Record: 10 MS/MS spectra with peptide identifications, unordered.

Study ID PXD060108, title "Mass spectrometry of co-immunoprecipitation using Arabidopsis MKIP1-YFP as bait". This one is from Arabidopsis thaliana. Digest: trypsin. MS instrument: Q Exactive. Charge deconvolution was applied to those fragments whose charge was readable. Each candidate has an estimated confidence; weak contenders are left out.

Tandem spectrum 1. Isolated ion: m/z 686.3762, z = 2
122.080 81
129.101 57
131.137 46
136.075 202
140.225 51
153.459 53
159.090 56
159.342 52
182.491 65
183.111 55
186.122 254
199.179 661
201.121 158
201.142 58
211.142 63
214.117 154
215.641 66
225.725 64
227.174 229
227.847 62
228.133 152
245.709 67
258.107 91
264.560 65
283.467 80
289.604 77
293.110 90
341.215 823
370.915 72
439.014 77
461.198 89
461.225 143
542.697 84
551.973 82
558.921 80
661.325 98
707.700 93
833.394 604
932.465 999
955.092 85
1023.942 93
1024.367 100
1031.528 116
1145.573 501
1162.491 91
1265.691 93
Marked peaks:
833.394 y7
932.465 y8
1031.528 y9
1145.573 y10
227.174 b2
341.215 b3
129.101 y1-18
199.179 a2
186.122 internal-NV-28
214.117 internal-NV
228.133 internal-LN
258.107 internal-QE
ID: LLNVVNDIQESK 0.90

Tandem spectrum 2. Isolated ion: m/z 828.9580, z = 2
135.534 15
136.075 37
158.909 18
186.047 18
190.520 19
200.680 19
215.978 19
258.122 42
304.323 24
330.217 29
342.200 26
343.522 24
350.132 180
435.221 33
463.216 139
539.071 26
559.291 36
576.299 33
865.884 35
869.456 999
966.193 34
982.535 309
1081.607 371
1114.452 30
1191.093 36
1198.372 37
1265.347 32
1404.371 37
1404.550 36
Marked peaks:
869.456 y9
982.535 y10
1081.607 y11
350.132 b3
463.216 b4
576.299 b5
435.221 a4
342.200 internal-DLI
ID: SFDLIVLPGGLNGAQR 0.90

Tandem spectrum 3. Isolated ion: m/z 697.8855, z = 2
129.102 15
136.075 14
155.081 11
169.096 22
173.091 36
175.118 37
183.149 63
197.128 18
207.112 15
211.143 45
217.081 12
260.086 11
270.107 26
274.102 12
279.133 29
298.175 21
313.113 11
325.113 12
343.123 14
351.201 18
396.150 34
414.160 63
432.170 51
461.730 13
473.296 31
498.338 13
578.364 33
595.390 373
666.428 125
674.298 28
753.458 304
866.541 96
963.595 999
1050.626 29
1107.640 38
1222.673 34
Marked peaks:
175.118 y1
498.338 y4
595.390 y5
666.428 y6
753.458 y7
866.541 y8
963.595 y9
1050.626 y10
1107.640 y11
1222.673 y12
173.091 b2
432.170 b5
578.364 y5-17
473.296 y9-18^2
155.081 b2-18
270.107 b3-18
414.160 b5-18
169.096 internal-AP
183.149 internal-PL-28
211.143 internal-PL
217.081 internal-TD
260.086 internal-DGS
274.102 internal-TDG
298.175 internal-SPL
ID: ATDGSPLSAPPLIR 0.99

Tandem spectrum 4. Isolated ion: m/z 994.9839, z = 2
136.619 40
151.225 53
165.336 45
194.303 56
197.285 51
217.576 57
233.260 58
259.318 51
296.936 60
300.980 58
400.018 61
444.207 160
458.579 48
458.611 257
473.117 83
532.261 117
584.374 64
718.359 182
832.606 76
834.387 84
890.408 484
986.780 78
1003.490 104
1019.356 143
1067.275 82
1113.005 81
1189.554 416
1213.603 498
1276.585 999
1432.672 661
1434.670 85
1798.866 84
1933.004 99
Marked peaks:
532.261 y4
718.359 y6
890.408 y8
1003.490 y9
1189.554 y11
1276.585 y12
1432.672 y14
444.207 b4
ID: LSQDLGVSGEIGDSVGNWR 0.90

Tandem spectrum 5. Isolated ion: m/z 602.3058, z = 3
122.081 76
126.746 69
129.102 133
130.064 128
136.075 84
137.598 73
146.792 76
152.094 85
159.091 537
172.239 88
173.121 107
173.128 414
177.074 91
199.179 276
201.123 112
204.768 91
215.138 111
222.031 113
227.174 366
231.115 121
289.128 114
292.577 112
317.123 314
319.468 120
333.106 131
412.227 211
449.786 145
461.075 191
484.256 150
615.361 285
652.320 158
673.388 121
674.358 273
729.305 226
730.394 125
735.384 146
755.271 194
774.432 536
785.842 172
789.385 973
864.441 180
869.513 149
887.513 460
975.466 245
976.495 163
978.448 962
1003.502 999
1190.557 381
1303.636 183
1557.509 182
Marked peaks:
412.227 y3
674.358 y5
789.385 y6
975.466 y7
1190.557 y9
1303.636 y10
652.320 y10^2
129.102 y1-18
484.256 b5-18
136.075 Y immonium
159.091 W immonium
ID: LGTMVLNTWDVYHQK 0.90

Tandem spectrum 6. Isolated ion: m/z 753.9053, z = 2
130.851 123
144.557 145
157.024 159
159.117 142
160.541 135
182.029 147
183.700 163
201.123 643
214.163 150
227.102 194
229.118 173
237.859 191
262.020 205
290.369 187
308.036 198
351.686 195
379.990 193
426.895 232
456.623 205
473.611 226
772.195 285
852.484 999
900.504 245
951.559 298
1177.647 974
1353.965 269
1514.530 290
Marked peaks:
852.484 y8
951.559 y9
1177.647 y11
229.118 b2
201.123 a2
227.102 internal-PE
ID: DLTPEVFTLLGSSK 0.90

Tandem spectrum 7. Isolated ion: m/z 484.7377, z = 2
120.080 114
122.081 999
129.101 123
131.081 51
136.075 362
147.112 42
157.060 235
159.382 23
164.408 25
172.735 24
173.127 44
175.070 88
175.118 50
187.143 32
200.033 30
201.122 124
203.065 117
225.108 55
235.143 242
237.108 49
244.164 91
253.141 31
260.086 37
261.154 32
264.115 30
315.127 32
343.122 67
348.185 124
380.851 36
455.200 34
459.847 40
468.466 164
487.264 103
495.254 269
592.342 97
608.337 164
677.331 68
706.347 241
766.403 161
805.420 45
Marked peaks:
147.112 y1
261.154 y2
348.185 y3
495.254 y4
608.337 y5
766.403 y7
203.065 b2
260.086 b3
129.101 y1-18
343.122 b4-18
175.070 a2
120.080 F immonium
ID: SDGTLFSNK 0.99

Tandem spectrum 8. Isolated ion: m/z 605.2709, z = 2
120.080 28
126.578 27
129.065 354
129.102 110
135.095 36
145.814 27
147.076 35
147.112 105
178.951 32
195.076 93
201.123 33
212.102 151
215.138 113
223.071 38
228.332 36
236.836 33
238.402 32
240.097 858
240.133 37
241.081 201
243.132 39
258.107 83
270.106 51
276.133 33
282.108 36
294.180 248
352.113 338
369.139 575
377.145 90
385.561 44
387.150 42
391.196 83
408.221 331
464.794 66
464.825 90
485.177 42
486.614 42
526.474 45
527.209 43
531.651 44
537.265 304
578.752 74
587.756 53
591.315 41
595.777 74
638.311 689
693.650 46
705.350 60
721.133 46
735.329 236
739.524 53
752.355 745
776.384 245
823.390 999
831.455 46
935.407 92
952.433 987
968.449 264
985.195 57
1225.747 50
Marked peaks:
147.112 y1
294.180 y2
408.221 y3
537.265 y4
638.311 y5
752.355 y6
823.390 y7
952.433 y8
258.107 b2
387.150 b3
129.102 y1-18
391.196 y3-17
735.329 y6-17
935.407 y8-17
240.097 b2-18
241.081 b2-17
369.139 b3-18
120.080 F immonium
ID: EQEANTENFK 0.99

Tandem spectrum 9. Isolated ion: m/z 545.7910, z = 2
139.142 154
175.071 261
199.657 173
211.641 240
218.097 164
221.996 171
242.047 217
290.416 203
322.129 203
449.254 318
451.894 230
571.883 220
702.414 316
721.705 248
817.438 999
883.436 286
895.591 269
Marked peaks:
702.414 y7
817.438 y8
175.071 b2
ID: SSVDGLNTAVK 0.90

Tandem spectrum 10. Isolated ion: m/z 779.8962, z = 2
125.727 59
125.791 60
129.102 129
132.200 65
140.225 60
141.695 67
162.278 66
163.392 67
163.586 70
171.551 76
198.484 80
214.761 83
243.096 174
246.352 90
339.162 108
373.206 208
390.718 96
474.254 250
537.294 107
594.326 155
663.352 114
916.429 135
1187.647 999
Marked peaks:
373.206 y3
474.254 y4
1187.647 y11
594.326 y11^2
243.096 b2
129.102 y1-18
ID: (+42.01)-AEEPTTTTLVTPEK 0.90